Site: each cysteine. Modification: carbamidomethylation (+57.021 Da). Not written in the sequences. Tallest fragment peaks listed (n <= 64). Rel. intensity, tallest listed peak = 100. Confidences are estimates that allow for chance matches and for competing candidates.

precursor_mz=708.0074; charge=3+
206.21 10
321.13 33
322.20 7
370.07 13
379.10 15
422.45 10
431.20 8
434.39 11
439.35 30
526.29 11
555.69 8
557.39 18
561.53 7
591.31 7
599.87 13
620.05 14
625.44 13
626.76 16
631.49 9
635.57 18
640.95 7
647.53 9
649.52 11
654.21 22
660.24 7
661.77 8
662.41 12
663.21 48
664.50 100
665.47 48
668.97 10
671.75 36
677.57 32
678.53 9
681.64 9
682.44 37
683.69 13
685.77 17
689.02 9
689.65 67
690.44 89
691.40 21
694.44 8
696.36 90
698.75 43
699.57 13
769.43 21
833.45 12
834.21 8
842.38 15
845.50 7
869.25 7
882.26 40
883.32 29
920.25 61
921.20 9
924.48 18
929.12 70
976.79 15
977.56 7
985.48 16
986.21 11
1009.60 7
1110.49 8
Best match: MK(+6)PWFEVGEENSGWSAQK(+6)
Match confidence: near certain
Also possible: none
Modified residues: a heavy SILAC label on K2 and a heavy SILAC label on K18
Precursor error: -1.2 ppm
Explained intensity: 35%
Backbone bonds with an ion: 11 of 17
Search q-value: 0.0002
Organism: Mus musculus
Peaks accounted for: y4 = 439.35; y5 = 625.44; y6 = 682.44; y7 = 769.43; y11++ = 599.87; y12++ = 649.52; y16++ = 929.12; y17+++ = 664.50; b5 = 696.36; b7 = 924.48; b9 = 1110.49; b9++ = 555.69; b11++ = 677.57; b14++ = 842.38; b17++ = 985.48; b14-H2O++ = 833.45

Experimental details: The sample analysed here came from Mus musculus. Sample details: strain: TtT/GF; material: cultured cells; silac mix: vehicle (light) and SB431542 TGFβ receptor I inhibitor (heavy); fraction: fraction 5. Digestion protease: trypsin. Instrument = LTQ Orbitrap. The fragment scans are low resolution (about ±0.5 m/z).